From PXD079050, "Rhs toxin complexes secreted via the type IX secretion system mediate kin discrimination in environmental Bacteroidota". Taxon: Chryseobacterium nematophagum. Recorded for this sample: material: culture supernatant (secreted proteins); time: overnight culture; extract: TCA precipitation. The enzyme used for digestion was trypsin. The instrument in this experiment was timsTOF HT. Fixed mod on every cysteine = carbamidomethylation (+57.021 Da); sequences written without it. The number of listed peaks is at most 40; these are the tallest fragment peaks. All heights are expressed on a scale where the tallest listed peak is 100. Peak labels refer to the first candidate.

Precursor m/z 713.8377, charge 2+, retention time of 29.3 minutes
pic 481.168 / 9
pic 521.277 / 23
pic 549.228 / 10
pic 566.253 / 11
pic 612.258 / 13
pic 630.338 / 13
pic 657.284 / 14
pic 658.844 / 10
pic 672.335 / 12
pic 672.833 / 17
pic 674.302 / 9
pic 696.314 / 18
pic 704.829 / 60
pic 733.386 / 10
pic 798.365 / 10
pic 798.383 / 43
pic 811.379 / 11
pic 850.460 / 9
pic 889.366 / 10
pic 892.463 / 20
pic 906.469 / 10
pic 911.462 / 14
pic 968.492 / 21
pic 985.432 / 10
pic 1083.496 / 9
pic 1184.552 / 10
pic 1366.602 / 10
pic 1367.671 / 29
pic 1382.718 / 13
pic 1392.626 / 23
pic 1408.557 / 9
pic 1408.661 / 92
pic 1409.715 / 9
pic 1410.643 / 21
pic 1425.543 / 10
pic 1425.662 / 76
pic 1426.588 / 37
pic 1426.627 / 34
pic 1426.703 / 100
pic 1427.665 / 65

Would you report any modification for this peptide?
Yes, it carries oxidation on M10.

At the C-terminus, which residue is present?
Lysine (K).

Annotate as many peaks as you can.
[(521.277, "y4"), (798.383, "y6"), (911.462, "y7"), (968.492, "y8"), (1083.496, "y9"), (1184.552, "y10"), (612.258, "b6-NH3"), (889.366, "b8-NH3"), (704.829, "p-H2O 2+")]

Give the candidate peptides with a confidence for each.
1. QNTDGINYLM[Oxidation]NK (0.99)